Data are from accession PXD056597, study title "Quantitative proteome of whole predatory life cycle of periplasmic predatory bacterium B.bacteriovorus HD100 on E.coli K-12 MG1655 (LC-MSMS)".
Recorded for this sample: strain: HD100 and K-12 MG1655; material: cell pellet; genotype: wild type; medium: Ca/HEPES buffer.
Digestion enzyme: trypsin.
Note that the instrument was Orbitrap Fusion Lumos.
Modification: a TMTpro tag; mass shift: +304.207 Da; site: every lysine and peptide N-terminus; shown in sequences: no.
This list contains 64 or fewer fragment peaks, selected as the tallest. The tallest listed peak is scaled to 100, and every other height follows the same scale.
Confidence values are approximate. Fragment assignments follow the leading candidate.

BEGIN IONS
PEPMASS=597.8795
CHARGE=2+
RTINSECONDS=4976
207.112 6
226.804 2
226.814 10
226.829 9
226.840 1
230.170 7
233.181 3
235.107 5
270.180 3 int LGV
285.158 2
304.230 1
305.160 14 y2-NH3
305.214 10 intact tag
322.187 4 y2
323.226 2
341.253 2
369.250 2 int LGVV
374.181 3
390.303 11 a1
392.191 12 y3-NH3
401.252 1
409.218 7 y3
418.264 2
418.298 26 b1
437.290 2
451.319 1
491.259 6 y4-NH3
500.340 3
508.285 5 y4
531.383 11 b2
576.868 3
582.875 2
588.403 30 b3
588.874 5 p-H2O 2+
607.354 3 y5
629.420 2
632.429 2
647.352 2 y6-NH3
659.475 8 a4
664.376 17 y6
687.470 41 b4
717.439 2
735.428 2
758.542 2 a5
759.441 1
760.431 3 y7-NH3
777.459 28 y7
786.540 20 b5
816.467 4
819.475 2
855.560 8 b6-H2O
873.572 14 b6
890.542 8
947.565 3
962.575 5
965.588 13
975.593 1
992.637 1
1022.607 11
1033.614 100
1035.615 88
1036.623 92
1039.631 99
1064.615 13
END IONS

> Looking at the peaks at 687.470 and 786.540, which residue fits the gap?
The two peaks differ by 99.070; this matches valine (V), residue mass 99.068.

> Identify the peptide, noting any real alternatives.
1. LLGVVSFR | 99%

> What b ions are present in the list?
b1, b2, b3, b4, b5 and b6.

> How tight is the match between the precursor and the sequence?
Calculated m/z 597.8801 implies an error of -1.0 ppm.

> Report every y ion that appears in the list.
y2, y3, y4, y5, y6 and y7.